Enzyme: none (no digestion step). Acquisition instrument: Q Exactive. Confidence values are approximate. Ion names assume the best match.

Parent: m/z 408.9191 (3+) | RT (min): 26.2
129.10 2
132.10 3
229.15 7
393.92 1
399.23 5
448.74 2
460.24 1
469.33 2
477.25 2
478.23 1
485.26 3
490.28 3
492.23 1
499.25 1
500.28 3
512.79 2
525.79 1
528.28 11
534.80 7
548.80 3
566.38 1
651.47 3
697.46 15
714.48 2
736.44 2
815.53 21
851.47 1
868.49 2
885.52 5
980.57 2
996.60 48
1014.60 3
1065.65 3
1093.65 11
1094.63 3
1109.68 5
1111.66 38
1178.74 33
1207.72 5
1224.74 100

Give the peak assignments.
{"132.10": "y1 +L", "229.15": "y2 +P", "697.46": "y6", "399.23": "b3 +RIE", "528.28": "b4 +E", "868.49": "b7 +LRA", "996.60": "b8 +K", "1093.65": "b9 +P", "851.47": "b7-NH3", "500.28": "a4", "1065.65": "a9", "1224.74": "p", "485.26": "IEEL internal"}

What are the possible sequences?
RIEELRAKPL
Estimated probability: 99%

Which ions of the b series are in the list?
b3, b4, b7, b8 and b9.

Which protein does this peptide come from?
Endothelin-converting enzyme 1 (ECE1, P42892), residues 190 to 199.

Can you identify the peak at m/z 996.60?
Identity of m/z 996.60: b8 - the first 8 residues (RIEELRAK), charge 1+.

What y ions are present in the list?
y1, y2 and y6.